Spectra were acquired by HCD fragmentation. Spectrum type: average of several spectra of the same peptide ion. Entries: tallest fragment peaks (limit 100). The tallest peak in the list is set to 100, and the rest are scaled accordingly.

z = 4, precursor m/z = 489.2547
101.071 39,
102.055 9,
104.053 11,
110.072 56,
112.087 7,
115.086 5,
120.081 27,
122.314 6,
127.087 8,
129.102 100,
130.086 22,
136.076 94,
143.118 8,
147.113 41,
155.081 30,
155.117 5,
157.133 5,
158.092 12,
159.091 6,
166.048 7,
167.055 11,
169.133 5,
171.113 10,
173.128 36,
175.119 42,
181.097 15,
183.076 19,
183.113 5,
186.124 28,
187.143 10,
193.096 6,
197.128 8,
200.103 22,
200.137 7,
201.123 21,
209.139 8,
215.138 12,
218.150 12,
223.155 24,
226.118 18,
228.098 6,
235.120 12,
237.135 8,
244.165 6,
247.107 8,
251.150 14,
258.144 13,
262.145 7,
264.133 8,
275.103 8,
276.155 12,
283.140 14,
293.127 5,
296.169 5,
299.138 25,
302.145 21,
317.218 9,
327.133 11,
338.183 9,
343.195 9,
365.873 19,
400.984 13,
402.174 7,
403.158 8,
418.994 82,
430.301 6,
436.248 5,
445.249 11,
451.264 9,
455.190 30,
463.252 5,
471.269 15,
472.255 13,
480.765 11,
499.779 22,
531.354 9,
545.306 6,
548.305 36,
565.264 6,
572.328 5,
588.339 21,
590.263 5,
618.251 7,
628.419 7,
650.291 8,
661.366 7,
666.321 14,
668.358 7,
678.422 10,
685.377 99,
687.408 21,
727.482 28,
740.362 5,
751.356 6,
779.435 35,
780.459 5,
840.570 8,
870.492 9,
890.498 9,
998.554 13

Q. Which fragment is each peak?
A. y1 175.119, y2 338.183, y3 451.264, y5 685.377, y5^2 343.195, y7 870.492, y8^2 471.269, y9 998.554, y9^2 499.779, y10^2 548.305, y10^3 365.873, b2 327.133, b3 455.190, b4 618.251, y1-NH3 158.092, y5-NH3 668.358, a2 299.138, a4 590.263, internal PGA 226.118, internal PGAG 283.140, Q immonium 101.071, H immonium 110.072, R-NH3 immonium 112.087, Y immonium 136.076

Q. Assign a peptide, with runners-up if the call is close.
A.
  YYQYQLPGAGKPHLYR, probability 99%

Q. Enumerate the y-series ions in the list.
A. y1, y2, y3, y5, y7, y8, y9 and y10.

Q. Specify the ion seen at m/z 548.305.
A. m/z 548.305 = y10^2; the last 10 residues (PGAGKPHLYR), charge 2+.

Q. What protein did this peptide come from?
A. Uncharacterized ferredoxin-like protein YdhX (ydhX, P77375), residues 195 to 210.

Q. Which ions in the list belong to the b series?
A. b2, b3 and b4.